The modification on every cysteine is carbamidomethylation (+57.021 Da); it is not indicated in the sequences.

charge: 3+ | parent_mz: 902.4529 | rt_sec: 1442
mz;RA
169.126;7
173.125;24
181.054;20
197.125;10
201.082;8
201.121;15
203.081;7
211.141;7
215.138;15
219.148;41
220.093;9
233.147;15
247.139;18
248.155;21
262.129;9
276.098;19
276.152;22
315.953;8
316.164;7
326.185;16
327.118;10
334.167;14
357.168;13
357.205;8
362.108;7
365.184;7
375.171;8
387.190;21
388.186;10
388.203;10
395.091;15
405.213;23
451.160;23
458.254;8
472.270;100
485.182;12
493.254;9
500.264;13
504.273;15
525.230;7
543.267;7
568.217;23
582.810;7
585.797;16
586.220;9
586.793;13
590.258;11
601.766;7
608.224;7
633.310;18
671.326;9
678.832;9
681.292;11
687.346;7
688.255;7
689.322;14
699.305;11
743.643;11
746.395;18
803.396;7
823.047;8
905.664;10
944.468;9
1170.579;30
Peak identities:
276.152	y2
472.270	y4
944.468	y8
1170.579	y10
585.797	y10++
247.139	b2
334.167	b3
405.213	b4
504.273	b5
633.310	b6
746.395	b7
357.205	y3-H2O
316.164	b3-H2O
387.190	b4-H2O
219.148	a2
485.182	int PEEE
586.220	int PEEET
699.305	int PEEETI
Ranking: {"VFSAVELVSNIM[+15.9949]QVPEEETIPVEK picked at isotope +2": "90%"}
Mods: oxidation on M12
Theoretical neutral mass: 2702.3725 Da
Bonds covered: 10 of 23
Precursor neutral mass: 2704.337 Da (M+2 peak)
Residues whose order the peaks leave open: V1-F2, V8-V14, P15-E16, E17-I20, P21-V22, E23-K24

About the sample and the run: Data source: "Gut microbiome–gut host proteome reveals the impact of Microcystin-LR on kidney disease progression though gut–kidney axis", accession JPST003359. Experimental condition: treatment: microcystin-LR. The enzyme used for digestion was trypsin.